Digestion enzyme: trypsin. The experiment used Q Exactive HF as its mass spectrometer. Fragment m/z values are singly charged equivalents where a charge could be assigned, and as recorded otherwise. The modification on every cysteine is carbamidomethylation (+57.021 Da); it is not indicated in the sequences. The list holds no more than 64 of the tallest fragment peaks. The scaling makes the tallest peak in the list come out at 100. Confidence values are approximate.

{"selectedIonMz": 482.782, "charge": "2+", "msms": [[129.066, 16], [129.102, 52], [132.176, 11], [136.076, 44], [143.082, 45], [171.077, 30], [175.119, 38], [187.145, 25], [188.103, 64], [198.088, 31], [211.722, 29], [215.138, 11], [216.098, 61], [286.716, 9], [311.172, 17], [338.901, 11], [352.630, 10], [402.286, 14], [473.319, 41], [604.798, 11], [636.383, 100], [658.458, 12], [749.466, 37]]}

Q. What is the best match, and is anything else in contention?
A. NTLYAVKR (0.99)

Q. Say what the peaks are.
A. y1 (175.119), y3 (402.286), y4 (473.319), y5 (636.383), y6 (749.466), b2 (216.098), b2-H2O (198.088), b3-H2O (311.172), a2 (188.103), internal TL-CO (187.145), internal TL (215.138), imm(Y) (136.076)

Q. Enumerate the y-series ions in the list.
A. y1, y3, y4, y5 and y6.

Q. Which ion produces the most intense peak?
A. m/z 636.383: y5, the last 5 residues (YAVKR), charge 1+.